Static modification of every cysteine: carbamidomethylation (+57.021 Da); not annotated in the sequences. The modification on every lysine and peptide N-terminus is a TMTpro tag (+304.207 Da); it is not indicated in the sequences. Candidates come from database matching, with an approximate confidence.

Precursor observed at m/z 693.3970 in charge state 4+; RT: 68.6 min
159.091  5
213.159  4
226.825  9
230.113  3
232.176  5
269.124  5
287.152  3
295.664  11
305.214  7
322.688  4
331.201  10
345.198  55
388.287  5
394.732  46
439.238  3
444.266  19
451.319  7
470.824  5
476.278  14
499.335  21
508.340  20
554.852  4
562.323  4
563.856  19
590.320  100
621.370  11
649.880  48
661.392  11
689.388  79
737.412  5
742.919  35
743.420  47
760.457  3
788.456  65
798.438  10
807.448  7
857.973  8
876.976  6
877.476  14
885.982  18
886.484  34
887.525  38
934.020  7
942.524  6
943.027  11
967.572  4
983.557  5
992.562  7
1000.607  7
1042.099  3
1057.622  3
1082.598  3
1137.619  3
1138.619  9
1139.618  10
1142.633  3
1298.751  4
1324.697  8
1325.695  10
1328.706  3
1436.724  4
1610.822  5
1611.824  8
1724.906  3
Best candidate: GNNVVVLGTQWGDEGKGK, probability 99%
Modifications: only the fixed ones | Formula: C104[13C]21H203N27[15N]6O36 | Precursor mass error: -0.2 ppm | Matched intensity: 70% | Bonds covered: 15 of 17 | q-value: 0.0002
Fragment annotation:
* 451.32 = y1
* 508.34 = y2
* 470.82 = y3²⁺
* 499.34 = y4²⁺
* 563.86 = y5²⁺
* 621.37 = y6²⁺
* 1298.75 = y7
* 649.88 = y7²⁺
* 742.92 = y8²⁺
* 885.98 = y11²⁺
* 942.52 = y12²⁺
* 476.28 = b2
* 590.32 = b3
* 689.39 = b4
* 788.46 = b5
* 887.53 = b6
* 1000.61 = b7
* 1057.62 = b8
* 554.85 = y5-H2O²⁺
* 798.44 = y9-NH3²⁺
* 876.98 = y11-H2O²⁺
* 877.48 = y11-NH3²⁺
* 934.02 = y12-NH3²⁺
* 562.32 = a3
* 661.39 = a4
* 760.46 = a5
* 213.16 = internal VL
* 230.11 = internal TQ
* 159.09 = immonium W
* 305.21 = intact tag
* 743.42 = y8²⁺ iso1
* 886.48 = y11²⁺ iso1
* 943.03 = y12²⁺ iso1

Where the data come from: The sample was digested using trypsin. Measured on Orbitrap Fusion Lumos.